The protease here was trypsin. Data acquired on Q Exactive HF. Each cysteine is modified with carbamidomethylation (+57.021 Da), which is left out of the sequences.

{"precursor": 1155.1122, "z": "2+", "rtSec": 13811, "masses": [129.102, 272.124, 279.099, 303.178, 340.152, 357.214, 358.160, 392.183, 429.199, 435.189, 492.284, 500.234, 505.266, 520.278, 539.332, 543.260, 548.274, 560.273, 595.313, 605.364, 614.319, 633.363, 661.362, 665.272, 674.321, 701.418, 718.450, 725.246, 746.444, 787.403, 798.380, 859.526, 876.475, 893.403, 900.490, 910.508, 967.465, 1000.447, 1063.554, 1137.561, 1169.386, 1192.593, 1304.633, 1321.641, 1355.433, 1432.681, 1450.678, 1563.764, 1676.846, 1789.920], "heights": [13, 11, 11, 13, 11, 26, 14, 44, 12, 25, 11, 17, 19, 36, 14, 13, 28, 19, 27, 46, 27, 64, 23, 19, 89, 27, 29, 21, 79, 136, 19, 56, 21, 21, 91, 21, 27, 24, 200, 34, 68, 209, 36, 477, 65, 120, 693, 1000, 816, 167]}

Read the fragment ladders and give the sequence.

Precursor neutral mass is 2308.210 Da (m/z 1155.1122, charge state 2+).

y ladder, read from the C-terminal end, beginning with water plus a proton (19.018):
y2 303.178: +284.160 = a mass that would fit Q + R
y4 560.273: +257.095 = a mass that would fit C(+57.02) + P, or E + Q
y5 674.321: +114.048 = N
y6 787.403: +113.082 = L/I
y7 900.490: +113.087 = L/I
y8 1063.554: +163.064 = Y
y9 1192.593: +129.039 = E
y10 1321.641: +129.048 = E
y11 1450.678: +129.037 = E
y12 1563.764: +113.086 = L/I
y13 1676.846: +113.082 = L/I
y14 1789.920: +113.074 = L/I
The whole peptide (MH+) lies 519.30 above the last y ion, matching an unresolved gap

b series from the N-terminal end, starting value H+ (1.007):
b? 357.214: +356.207 = an unresolved gap
b? 520.278: +163.064 = Y
b? 633.363: +113.085 = L/I
b? 746.444: +113.081 = L/I
b? 859.526: +113.082 = L/I

The steps fix (356.207 Da)YLLLEEEYLLN(257.095 Da)(284.160 Da), where a mass stands for residues that they leave open. Leu and Ile weigh the same, so both are written L.

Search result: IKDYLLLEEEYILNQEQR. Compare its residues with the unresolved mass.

Gap 356.207 -> IKD (356.206)
Gap 257.095 -> QE (257.101)
Gap 284.160 -> QR (284.160)
Total: 2308.195 Da calculated, 2308.210 Da from the precursor.

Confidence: 0.99
Identified fragments: 279.099: DY internal; 303.178: y2; 357.214: b3; 392.183: DYL internal; 492.284: a4; 505.266: DYLL internal; 520.278: b4; 560.273: y4; 605.364: a5; 633.363: b5; 674.321: y5; 718.450: a6; 746.444: b6; 787.403: y6; 859.526: b7; 900.490: y7; 1063.554: y8; 1192.593: y9; 1321.641: y10; 1432.681: y11-H2O; 1450.678: y11; 1563.764: y12; 1676.846: y13; 1789.920: y14